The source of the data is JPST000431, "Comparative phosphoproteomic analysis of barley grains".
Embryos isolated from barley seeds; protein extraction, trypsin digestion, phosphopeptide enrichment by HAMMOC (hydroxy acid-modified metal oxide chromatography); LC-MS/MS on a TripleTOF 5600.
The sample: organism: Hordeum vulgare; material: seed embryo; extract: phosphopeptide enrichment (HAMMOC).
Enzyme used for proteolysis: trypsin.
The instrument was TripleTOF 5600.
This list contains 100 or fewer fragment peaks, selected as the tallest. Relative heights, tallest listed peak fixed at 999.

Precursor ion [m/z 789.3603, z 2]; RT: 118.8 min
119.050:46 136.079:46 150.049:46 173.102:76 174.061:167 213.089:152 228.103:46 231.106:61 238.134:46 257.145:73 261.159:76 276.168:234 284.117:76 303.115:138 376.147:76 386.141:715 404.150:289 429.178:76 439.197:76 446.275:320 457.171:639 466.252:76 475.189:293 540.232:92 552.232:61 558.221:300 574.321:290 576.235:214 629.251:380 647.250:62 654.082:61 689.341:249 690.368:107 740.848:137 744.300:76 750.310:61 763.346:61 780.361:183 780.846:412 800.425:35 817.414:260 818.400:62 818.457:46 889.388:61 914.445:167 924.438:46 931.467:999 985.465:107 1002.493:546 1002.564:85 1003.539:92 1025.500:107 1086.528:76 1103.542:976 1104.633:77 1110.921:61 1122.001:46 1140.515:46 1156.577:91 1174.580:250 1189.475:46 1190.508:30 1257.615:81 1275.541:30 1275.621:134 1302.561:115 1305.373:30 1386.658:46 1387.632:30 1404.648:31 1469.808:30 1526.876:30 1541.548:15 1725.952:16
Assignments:
174.06: b(1)
276.17: y(2)
376.15: a(3)
386.14: b(3)-H2O
404.15: b(3)
446.28: y(4)
457.17: b(4)-H2O
475.19: b(4)
558.22: b(5)-H2O
574.32: y(5)
576.24: b(5)
629.25: b(6)-H2O
744.30: b(7)-NH3
780.36: precursor-H2O 2+
780.85: precursor-NH3 2+
817.41: y(7)
889.39: b(8)
914.45: y(8)-NH3
931.47: y(8)
985.47: y(9)-NH3
1002.49: y(9)
1086.53: y(10)-NH3
1103.54: y(10)
1156.58: y(11)-H2O
1174.58: y(11)
1189.48: b(11)
1257.62: y(12)-H2O
1275.62: y(12)
1302.56: b(12)
1386.66: y(13)-H2O
1387.63: y(13)-NH3
1404.65: y(13)
Shortlist:
1. [Acetyl]-METATANQDQGLTR (0.90)
Mods: acetylation on the N-terminus
Molecular formula: C62H104N20O26S
Mass error: -5.8 ppm
Matched intensity: 75%
Neutral mass: 1576.706 Da
Stretches of unproven order: T13-R14